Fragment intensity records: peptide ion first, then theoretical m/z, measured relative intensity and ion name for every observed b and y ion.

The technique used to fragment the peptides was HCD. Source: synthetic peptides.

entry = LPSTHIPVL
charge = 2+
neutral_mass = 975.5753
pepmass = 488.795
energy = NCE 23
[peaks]
{132.102, 200} y(1),
{211.144, 100} b(2),
{231.170, 50} y(2),
{325.187, 50} b(6)^2+,
{328.223, 559} y(3),
{373.713, 360} b(7)^2+,
{423.248, 859} b(8)^2+,
{432.253, 999} y(8)^2+,
{441.307, 50} y(4),
{536.283, 310} b(5),
{649.367, 629} b(6),
{679.414, 10} y(6),
{746.420, 40} b(7),
{766.446, 160} y(7),
{845.488, 260} b(8),
{863.499, 190} y(8)
$$$$

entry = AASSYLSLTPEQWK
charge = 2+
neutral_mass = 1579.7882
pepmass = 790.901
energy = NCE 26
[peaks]
{143.081, 80} b(2),
{147.113, 70} y(1),
{230.114, 60} b(3),
{317.146, 50} b(4),
{333.192, 130} y(2),
{461.251, 60} y(3),
{480.209, 160} b(5),
{551.301, 10} y(9)^2+,
{590.293, 20} y(4),
{593.293, 150} b(6),
{632.832, 20} y(10)^2+,
{676.348, 10} y(11)^2+,
{680.325, 60} b(7),
{687.346, 869} y(5),
{788.394, 709} y(6),
{793.409, 50} b(8),
{894.457, 80} b(9),
{901.478, 330} y(7),
{988.510, 999} y(8),
{1101.594, 549} y(9),
{1264.657, 130} y(10),
{1351.689, 50} y(11),
{1434.690, 10} b(13),
{1438.721, 30} y(12)
$$$$

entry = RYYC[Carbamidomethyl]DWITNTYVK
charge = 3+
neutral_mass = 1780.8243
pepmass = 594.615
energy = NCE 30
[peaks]
{147.113, 150} y(1),
{246.181, 70} y(2),
{320.172, 60} b(2),
{322.136, 30} b(4)^2+,
{363.195, 20} y(6)^2+,
{409.245, 80} y(3),
{472.690, 50} b(6)^2+,
{483.235, 180} b(3),
{510.292, 70} y(4),
{579.755, 40} b(8)^2+,
{624.335, 190} y(5),
{643.266, 140} b(4),
{725.383, 949} y(6),
{758.293, 999} b(5),
{838.467, 330} y(7),
{944.372, 539} b(6),
{1024.546, 30} y(8),
{1057.456, 70} b(7),
{1158.504, 20} b(8)
$$$$

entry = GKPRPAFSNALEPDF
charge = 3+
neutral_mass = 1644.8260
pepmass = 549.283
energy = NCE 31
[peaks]
{166.086, 370} y(1),
{186.124, 130} b(2),
{281.113, 230} y(2),
{378.166, 999} y(3),
{439.278, 50} b(4),
{478.259, 200} b(9)^2+,
{507.209, 30} y(4),
{513.778, 739} b(10)^2+,
{570.320, 360} b(11)^2+,
{634.841, 490} b(12)^2+,
{683.367, 20} b(13)^2+,
{740.881, 60} b(14)^2+,
{754.436, 50} b(7),
{955.511, 110} b(9),
{1026.548, 190} b(10),
{1139.632, 50} b(11),
{1268.675, 30} b(12)
$$$$

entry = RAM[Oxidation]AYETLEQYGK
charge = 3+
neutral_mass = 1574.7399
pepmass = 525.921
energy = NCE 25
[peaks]
{147.113, 50} y(1),
{188.094, 50} b(3)^2+,
{204.134, 140} y(2),
{223.613, 30} b(4)^2+,
{305.144, 110} b(5)^2+,
{367.198, 220} y(3),
{369.195, 120} y(6)^2+,
{369.666, 60} b(6)^2+,
{375.181, 170} b(3),
{419.719, 130} y(7)^2+,
{420.189, 150} b(7)^2+,
{446.218, 789} b(4),
{476.731, 30} b(8)^2+,
{495.256, 250} y(4),
{541.253, 30} b(9)^2+,
{565.772, 40} y(9)^2+,
{609.281, 519} b(5),
{624.299, 999} y(5),
{710.327, 30} y(12)^2+,
{737.383, 480} y(6),
{738.324, 480} b(6),
{838.430, 579} y(7),
{839.372, 450} b(7),
{952.456, 80} b(8),
{967.473, 230} y(8),
{1081.498, 20} b(9),
{1209.557, 10} b(10)
$$$$

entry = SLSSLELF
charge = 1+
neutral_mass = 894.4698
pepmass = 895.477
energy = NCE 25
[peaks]
{166.086, 59} y(1),
{201.123, 143} b(2),
{279.170, 107} y(2),
{288.155, 143} b(3),
{375.187, 119} b(4),
{408.213, 83} y(3),
{488.271, 285} b(5),
{521.297, 71} y(4),
{608.329, 48} y(5),
{617.314, 999} b(6),
{695.361, 83} y(6),
{730.398, 571} b(7)
$$$$